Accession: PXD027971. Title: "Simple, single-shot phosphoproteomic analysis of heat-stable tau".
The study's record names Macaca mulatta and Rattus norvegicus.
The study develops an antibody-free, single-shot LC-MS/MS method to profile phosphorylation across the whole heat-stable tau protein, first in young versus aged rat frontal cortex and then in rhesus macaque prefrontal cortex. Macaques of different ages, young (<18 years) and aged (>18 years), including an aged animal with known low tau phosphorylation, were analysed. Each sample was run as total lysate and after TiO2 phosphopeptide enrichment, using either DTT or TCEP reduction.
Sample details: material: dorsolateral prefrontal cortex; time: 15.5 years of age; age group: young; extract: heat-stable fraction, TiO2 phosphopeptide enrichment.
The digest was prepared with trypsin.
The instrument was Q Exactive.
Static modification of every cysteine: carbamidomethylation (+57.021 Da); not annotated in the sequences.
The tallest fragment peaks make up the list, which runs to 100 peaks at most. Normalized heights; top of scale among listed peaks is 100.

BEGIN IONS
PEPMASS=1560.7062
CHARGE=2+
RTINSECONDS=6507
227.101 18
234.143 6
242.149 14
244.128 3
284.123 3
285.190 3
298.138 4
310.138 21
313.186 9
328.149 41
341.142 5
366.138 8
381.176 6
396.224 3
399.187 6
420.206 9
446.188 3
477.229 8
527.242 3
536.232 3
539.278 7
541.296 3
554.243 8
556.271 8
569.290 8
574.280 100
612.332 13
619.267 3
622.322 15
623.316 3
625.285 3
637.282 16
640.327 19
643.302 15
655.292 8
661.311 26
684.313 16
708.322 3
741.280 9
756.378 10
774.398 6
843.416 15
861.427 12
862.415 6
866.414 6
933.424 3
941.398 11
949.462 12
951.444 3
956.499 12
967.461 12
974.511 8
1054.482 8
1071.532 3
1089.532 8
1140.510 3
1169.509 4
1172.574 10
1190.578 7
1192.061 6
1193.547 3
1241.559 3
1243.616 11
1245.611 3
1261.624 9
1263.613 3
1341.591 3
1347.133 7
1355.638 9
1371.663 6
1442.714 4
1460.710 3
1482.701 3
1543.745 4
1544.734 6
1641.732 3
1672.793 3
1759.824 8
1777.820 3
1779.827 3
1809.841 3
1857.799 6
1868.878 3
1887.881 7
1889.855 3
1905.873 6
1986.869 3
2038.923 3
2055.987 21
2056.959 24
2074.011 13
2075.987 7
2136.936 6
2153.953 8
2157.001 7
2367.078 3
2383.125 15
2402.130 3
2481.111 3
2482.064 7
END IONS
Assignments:
| m/z | ion |
|---|---|
| 234.143 | y2 |
| 420.206 | y4 |
| 477.229 | y5 |
| 574.280 | y6 |
| 741.280 | y7 |
| 941.398 | y9 |
| 1054.482 | y10 |
| 1169.509 | y11 |
| 1341.591 | y13 |
| 1641.732 | y16 |
| 1857.799 | y18 |
| 2153.953 | y22 |
| 2481.111 | y25 |
| 242.149 | b3 |
| 313.186 | b4 |
| 539.278 | b6 |
| 640.327 | b7 |
| 866.414 | b9 |
| 967.461 | b10 |
| 1263.613 | b14 |
| 1779.827 | b19 |
| 556.271 | y6-18 |
| 643.302 | y7-98 |
| 756.378 | y8-98 |
| 843.416 | y9-98 |
| 956.499 | y10-98 |
| 1071.532 | y11-98 |
| 1172.574 | y12-98 |
| 1243.616 | y13-98 |
| 1371.663 | y14-98 |
| 1442.714 | y15-98 |
| 1543.745 | y16-98 |
| 1672.793 | y17-98 |
| 1759.824 | y18-98 |
| 1887.881 | y20-98 |
| 2055.987 | y22-98 |
| 2136.936 | y22-17 |
| 2157.001 | y23-98 |
| 2383.125 | y25-98 |
| 1192.061 | y25-98^2 |
| 1355.638 | y28-98^2 |
| 622.322 | b7-18 |
| 949.462 | b10-18 |
| 1245.611 | b14-18 |
| 285.190 | a4 |
| 612.332 | a7 |
| 227.101 | internal PE |
| 298.138 | internal APE |
| 310.138 | internal PET-18 |
| 328.149 | internal PET |
| 341.142 | internal PGGE |
| 399.187 | internal APET |
| 554.243 | internal PETPE |
| 655.292 | internal PETPET |
Best match: AGLAPETPETPAGASETAQATDLSLS(+79.97)PGGESK, probability 70%; AGLAPETPETPAGASETAQATDLS(+79.97)LSPGGESK, probability 15%; none of these, probability 15%
Observed mass: 3119.398 Da